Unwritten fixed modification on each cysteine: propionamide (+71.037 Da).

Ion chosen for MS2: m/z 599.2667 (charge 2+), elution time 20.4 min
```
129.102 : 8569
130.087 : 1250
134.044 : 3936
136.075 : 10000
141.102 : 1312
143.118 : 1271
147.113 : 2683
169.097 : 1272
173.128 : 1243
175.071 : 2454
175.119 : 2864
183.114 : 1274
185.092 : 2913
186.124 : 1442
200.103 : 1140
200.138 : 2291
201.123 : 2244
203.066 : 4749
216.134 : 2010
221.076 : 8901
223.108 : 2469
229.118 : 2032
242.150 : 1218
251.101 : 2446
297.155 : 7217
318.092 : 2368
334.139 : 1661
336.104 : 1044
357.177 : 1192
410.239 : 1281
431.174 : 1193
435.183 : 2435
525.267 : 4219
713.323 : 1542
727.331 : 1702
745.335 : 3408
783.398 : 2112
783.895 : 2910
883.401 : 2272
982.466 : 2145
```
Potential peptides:
1. YSTTPAQLDSD (confidence 0.99)
Mods: none
Chemical formula: C50H76N12O22
Calculated monoisotopic mass: 1196.5197 Da
Share of listed intensity explained: 63%
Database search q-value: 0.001
Measured neutral mass: 1196.519 Da
Specificity: one end was not made by the enzyme
Residues the ladder does not order: Y1-S2, P5-L8
Interpreted peaks: {"134.044": "y_1", "136.075": "imm(Y)", "141.102": "internal PA-28", "169.097": "internal PA", "200.103": "internal AQ", "201.123": "internal LD-28", "203.066": "y_2-18", "221.076": "y_2", "223.108": "a_2", "229.118": "internal LD", "242.150": "internal QL", "251.101": "b_2", "297.155": "internal PAQ", "318.092": "y_3-18", "334.139": "b_3-18", "336.104": "y_3", "357.177": "internal QLD", "410.239": "internal PAQL", "431.174": "y_4-18", "435.183": "b_4-18", "525.267": "internal PAQLD", "727.331": "y_7-18", "745.335": "y_7"}

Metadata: Digested with trypsin. Fragmentation by HCD; spectra measured on Orbitrap Exploris 240.